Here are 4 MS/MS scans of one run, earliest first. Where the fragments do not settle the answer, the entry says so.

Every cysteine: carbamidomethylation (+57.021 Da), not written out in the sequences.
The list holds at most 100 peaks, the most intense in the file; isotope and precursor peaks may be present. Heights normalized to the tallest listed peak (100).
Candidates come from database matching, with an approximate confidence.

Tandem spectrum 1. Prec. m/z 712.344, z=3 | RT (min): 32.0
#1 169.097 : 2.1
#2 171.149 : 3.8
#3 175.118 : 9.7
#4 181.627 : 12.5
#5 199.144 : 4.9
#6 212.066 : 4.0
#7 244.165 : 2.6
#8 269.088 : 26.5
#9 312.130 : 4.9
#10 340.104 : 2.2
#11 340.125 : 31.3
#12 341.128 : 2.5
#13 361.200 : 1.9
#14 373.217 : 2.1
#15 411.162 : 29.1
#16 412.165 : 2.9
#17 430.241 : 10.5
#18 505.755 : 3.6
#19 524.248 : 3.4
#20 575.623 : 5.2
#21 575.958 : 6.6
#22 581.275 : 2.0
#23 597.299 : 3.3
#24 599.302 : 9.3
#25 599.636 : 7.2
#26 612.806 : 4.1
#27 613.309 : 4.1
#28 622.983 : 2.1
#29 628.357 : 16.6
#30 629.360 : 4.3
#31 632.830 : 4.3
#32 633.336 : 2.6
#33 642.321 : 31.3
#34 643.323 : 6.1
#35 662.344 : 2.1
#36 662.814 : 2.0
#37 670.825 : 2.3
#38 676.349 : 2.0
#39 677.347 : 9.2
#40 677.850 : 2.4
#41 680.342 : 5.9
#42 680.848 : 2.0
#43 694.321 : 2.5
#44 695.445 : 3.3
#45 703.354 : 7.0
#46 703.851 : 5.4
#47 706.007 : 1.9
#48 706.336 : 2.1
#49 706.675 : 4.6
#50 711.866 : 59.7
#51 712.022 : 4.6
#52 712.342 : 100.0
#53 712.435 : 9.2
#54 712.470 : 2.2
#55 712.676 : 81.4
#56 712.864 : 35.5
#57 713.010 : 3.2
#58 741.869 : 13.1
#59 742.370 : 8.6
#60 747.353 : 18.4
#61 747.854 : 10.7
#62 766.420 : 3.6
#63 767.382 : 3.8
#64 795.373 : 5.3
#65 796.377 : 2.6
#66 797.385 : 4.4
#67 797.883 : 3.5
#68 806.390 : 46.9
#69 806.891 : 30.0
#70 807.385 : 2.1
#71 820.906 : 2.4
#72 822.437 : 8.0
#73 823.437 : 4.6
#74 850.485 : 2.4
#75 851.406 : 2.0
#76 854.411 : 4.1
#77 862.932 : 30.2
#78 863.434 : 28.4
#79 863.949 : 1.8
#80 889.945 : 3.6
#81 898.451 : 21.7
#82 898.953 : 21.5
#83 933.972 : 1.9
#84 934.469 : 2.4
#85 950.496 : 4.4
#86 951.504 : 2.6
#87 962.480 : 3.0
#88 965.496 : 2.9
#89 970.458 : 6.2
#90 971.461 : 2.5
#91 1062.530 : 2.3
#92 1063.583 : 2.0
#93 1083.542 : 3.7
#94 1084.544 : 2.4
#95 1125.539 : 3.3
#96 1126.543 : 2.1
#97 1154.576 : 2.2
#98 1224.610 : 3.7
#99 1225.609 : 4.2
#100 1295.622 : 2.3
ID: GN[Ammonia-loss]GGAAIEETNKRPDPDSAPR
Probability: 70%
Other contenders: -
Neutral mass: 2134.010 Da
Peak labels: parent 3+ 712.342; parent 3+ isotope 712.676; y14 2+ 806.390; b5 340.125; y6 642.321; y15 2+ 862.932; y14 2+ isotope 806.891; b6 411.162; y15 2+ isotope 863.434; b4 269.088; y16 2+ 898.451; y16 2+ isotope 898.953; b15 2+ 747.353; y13 2+ 741.869; b15 2+ isotope 747.854; y4 430.241; y1 175.118; y12 2+ 677.347; y13 2+ isotope 742.370; y6 isotope 643.323; a5 312.130; y14-H2O 2+ 797.385; b3 212.066; y16-NH3 2+ 889.945; y9 2+ 505.755; y14-H2O 2+ isotope 797.883; b7 524.248; parent 3+ 2nd isotope 713.010; y18 2+ 962.480; b6 isotope 412.165; b5 isotope 341.128; y17 2+ isotope 934.469; y12 2+ isotope 677.850; int AP 169.097; y17 2+ 933.972

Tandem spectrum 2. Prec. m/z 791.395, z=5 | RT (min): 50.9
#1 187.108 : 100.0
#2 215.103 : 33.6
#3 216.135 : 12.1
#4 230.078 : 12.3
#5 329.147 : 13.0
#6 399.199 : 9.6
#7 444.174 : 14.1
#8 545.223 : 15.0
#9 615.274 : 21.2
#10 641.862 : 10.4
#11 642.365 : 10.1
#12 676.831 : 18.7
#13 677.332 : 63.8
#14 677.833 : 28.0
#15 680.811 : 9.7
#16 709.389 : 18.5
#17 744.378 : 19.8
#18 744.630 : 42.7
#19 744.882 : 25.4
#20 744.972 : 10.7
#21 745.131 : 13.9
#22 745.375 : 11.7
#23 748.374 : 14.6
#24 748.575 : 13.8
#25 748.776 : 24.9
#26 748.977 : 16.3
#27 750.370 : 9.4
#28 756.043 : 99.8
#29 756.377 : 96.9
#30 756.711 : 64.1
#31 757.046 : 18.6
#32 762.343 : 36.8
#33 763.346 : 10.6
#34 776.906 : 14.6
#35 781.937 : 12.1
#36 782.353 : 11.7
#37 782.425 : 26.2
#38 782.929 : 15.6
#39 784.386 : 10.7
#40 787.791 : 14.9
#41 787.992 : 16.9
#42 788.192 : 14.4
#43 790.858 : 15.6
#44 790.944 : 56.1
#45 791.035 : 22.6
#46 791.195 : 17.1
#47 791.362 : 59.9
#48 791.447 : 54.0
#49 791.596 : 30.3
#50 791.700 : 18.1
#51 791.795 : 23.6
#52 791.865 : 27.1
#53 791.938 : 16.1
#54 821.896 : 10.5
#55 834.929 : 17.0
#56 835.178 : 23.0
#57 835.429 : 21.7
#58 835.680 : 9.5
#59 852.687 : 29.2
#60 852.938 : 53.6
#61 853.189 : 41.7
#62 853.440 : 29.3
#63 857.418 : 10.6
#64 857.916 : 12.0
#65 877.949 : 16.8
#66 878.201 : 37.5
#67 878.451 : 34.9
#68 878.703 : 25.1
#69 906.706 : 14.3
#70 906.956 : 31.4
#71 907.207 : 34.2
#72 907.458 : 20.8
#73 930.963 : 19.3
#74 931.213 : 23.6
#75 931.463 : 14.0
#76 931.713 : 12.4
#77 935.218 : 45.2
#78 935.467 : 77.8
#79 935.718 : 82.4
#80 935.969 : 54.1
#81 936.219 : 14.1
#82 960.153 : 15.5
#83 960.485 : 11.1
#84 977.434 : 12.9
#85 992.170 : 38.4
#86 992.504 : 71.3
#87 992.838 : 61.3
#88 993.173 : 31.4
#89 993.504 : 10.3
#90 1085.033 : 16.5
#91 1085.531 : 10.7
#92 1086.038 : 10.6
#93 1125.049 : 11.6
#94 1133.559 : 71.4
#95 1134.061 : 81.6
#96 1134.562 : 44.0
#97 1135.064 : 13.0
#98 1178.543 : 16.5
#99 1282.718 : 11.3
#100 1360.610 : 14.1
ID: DVNDTASFKPPEVASKPPSASLAGPKPASQSQFSEHDK isolated at M+1
Probability: 90%
Other contenders: -
Monoisotopic mass: 3950.9286 Da
Intensity explained: 44%
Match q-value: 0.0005
Neutral mass: 3951.939 Da (M+1 peak)
Peak labels: a2 187.108; y22 3+ 756.043; y22 3+ isotope 756.377; y22 2+ isotope 1134.061; y22 2+ 1133.559; y29 3+ isotope 992.504; y22 3+ 2nd isotope 756.711; y29 3+ 2nd isotope 992.838; y22 2+ 2nd isotope 1134.562; y29 3+ 992.170; y6 762.343; b2 215.103; y29 3+ 3rd isotope 993.173; y36 5+ 2nd isotope 748.776; y5 615.274; y22 3+ 3rd isotope 757.046; parent 5+ 791.195; parent-NH3 5+ isotope 787.992; y21 2+ 1085.033; y36 5+ 3rd isotope 748.977; b5 545.223; parent-NH3 5+ 787.791; y36 5+ 748.374; parent-NH3 5+ 2nd isotope 788.192; b4 444.174; y12 1360.610; y36 5+ isotope 748.575; y22 2+ 3rd isotope 1135.064; b3 329.147; y8 977.434; y16 2+ isotope 857.916; y22-NH3 2+ 1125.049; y21 2+ isotope 1085.531; y14-H2O 2+ 784.386; y21 2+ 2nd isotope 1086.038; y6 isotope 763.346; y16 2+ 857.418; y15 2+ 821.896; y12 2+ 680.811; y3 399.199

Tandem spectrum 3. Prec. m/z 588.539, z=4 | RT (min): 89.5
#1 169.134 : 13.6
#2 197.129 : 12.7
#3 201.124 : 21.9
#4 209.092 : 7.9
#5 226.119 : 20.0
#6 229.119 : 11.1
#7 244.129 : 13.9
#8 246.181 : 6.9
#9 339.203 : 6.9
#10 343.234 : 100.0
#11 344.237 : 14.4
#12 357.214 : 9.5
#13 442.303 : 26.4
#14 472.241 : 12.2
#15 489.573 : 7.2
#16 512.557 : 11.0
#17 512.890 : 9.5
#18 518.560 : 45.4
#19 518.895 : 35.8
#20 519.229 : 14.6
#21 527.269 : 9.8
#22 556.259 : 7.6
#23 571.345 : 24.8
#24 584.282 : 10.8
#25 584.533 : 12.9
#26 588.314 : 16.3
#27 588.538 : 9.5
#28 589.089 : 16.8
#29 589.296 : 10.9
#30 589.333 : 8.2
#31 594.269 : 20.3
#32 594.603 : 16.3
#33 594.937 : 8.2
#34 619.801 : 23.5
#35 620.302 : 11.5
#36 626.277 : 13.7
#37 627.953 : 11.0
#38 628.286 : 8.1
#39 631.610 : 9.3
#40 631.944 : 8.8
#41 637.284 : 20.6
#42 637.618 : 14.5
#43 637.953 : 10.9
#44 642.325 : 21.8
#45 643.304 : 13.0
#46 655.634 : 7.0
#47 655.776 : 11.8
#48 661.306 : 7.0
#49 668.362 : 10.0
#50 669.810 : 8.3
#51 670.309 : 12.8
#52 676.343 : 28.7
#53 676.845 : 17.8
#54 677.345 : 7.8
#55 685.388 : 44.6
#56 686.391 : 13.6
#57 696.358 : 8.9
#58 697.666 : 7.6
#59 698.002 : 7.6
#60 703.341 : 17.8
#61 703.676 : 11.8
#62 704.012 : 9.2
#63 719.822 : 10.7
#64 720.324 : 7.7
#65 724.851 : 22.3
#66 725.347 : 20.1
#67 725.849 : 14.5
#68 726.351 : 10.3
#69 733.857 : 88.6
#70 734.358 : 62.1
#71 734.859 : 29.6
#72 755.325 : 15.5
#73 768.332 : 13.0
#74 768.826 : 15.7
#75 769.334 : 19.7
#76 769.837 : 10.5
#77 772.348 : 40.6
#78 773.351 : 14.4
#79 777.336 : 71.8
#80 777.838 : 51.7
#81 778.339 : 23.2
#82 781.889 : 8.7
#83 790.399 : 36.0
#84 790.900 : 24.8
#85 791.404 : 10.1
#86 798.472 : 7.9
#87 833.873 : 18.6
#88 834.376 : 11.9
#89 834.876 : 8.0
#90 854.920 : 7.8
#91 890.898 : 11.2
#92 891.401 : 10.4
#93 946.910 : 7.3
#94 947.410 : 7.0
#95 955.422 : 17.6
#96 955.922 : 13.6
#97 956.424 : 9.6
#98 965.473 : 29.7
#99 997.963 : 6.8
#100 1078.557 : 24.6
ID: DKLDGNELDLSLSDLNEVPVK plus a calcium ion in place of two protons (+37.947 Da), site not determined
Probability: 90%
Other contenders: -
Neutral mass: 2350.127 Da
Peak labels: y3 343.234; y13 2+ 733.857; b14 2+ 777.336; y13 2+ isotope 734.358; b14 2+ isotope 777.838; y6 685.388; b7 772.348; y14 2+ 790.399; y13 2+ 2nd isotope 734.859; y12 2+ 676.343; y4 442.303; y14 2+ isotope 790.900; y5 571.345; y11 2+ 619.801; b14 2+ 2nd isotope 778.339; y13-H2O 2+ 724.851; int LS 201.124; y13-H2O 2+ isotope 725.347; b2-H2O 226.119; b14-NH3 2+ isotope 769.334; b15 2+ 833.873; y12 2+ isotope 676.845; b17 2+ 955.422; b14-NH3 2+ 768.826; b7-NH3 755.325; y13-H2O 2+ 2nd isotope 725.849; b7 isotope 773.351; y3 isotope 344.237; b2 244.129; b6-NH3 626.277; int VP-CO 169.134; b17 2+ isotope 955.922; y6 isotope 686.391; b6 643.304; b14-H2O 2+ 768.332; parent-NH3 4+ isotope 584.533; int VP 197.129; b4 472.241; b15 2+ isotope 834.376; y11 2+ isotope 620.302; b16 2+ 890.898; int LD 229.119; parent-NH3 4+ 584.282; b14-NH3 2+ 2nd isotope 769.837; b16 2+ isotope 891.401; y13-H2O 2+ 3rd isotope 726.351; y14 2+ 2nd isotope 791.404; y6-NH3 668.362; b17 2+ 2nd isotope 956.424; parent 4+ 588.538; b3 357.214; y14-NH3 2+ 781.889; b15 2+ 2nd isotope 834.876; y7 798.472; y15 2+ 854.920; y12 2+ 2nd isotope 677.345; b17-NH3 2+ 946.910; b17-NH3 2+ isotope 947.410; y2 246.181; b3-H2O 339.203; y18 2+ 997.963

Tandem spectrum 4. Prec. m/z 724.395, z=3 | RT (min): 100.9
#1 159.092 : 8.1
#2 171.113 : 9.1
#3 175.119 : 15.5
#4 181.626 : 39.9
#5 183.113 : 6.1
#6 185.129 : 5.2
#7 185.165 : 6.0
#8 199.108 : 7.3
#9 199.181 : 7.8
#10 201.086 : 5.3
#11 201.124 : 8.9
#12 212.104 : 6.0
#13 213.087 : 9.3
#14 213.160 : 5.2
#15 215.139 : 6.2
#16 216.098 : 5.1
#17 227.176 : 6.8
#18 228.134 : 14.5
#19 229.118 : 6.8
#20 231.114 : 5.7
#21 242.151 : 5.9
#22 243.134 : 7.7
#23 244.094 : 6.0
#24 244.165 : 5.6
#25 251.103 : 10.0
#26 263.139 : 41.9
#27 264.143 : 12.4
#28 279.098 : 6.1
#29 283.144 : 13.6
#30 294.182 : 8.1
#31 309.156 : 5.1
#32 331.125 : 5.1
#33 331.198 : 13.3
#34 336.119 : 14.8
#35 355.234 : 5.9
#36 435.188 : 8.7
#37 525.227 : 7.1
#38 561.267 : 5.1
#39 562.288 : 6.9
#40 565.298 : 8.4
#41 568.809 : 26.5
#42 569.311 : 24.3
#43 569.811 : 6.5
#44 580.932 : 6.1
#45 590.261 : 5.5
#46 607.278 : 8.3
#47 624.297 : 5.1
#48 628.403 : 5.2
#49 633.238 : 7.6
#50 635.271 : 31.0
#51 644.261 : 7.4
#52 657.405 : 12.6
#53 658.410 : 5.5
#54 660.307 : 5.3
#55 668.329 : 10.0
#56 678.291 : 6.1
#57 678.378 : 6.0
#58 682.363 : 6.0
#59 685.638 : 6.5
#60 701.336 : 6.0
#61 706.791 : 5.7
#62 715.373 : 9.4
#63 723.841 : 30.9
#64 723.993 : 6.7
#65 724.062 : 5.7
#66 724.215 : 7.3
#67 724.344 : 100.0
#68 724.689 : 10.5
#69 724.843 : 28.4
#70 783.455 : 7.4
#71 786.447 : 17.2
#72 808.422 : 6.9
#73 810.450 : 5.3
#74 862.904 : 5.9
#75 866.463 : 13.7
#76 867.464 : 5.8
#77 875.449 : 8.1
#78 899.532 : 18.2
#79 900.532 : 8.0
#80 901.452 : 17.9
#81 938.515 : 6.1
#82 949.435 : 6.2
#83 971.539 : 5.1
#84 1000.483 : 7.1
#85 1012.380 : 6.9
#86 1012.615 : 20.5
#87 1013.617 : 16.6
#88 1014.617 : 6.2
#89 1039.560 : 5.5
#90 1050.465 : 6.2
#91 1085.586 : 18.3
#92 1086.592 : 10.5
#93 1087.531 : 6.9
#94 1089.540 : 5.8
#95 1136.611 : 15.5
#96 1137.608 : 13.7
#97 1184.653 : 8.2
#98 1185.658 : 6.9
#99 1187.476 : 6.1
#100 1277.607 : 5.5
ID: EATSATVVQVVNEDVALISPK isolated at M+1
Probability: 85%
Other contenders: -
Monoisotopic mass: 2169.1529 Da
Intensity explained: 8%
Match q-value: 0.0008
Neutral mass: 2170.163 Da (M+1 peak)
Peak labels: b11 1085.586; y3 331.198; b11 isotope 1086.592; y11 1184.653; y11 isotope 1185.658; y7-H2O 2+ 355.234; parent 3+ 724.062; y2 244.165; b2 201.086; y6 628.403; y9 971.539

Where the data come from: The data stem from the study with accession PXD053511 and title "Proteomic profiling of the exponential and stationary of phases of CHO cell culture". Material from Cricetulus griseus was analysed. Recorded for this sample: strain: CHO-K1GS (non-antibody producing); material: cell pellet; medium: CD FortiCHO with 4 mM L-glutamine; treatment: cycloheximide before harvest; dose: 100 µg/ml for 5 min; time: 96 h (exponential phase). The protease here was trypsin. For these measurements the instrument was Orbitrap Eclipse and fragmentation was done by HCD.